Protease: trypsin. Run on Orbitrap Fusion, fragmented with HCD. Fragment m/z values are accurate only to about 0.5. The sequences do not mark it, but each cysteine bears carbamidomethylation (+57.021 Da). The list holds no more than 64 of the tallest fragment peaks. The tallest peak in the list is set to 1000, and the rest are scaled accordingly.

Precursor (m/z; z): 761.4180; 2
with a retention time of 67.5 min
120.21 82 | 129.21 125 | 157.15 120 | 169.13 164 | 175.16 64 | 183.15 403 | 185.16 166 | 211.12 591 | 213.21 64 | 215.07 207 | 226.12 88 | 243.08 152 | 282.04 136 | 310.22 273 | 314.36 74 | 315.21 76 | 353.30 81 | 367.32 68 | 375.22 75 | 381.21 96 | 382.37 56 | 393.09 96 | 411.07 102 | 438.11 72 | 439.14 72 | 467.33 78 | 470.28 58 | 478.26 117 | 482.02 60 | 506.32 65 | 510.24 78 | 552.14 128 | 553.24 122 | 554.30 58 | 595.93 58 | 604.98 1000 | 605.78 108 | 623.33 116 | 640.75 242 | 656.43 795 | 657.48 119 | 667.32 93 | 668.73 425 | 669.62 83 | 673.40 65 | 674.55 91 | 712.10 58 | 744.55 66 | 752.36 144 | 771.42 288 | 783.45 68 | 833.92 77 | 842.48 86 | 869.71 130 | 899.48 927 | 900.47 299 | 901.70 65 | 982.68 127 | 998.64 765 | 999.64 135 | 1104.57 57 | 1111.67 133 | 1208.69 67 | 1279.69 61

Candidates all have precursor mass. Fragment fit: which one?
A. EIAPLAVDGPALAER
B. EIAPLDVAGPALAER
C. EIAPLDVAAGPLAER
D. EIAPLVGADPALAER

Choice D, EIAPLVGADPALAER. Matches among the b and y ions: 12 for A, 13 for B, 12 for C and 16 for D.

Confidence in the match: 99%
Fragment annotation: {"y1": 175.16, "y3": 375.22, "y6": 656.43, "y7": 771.42, "y8": 842.48, "y9": 899.48, "y10": 998.64, "y11": 1111.67, "y12": 1208.69, "y12(2+)": 604.98, "y13": 1279.69, "b2": 243.08, "b3": 314.36, "b6": 623.33, "y1-H2O": 157.15, "y4-H2O": 470.28, "y12-H2O(2+)": 595.93, "b2-NH3": 226.12, "b5-H2O": 506.32, "a2": 215.07, "parent-H2O(2+)": 752.36, "y6 iso1": 657.48, "y9 iso1": 900.47, "y10 iso1": 999.64}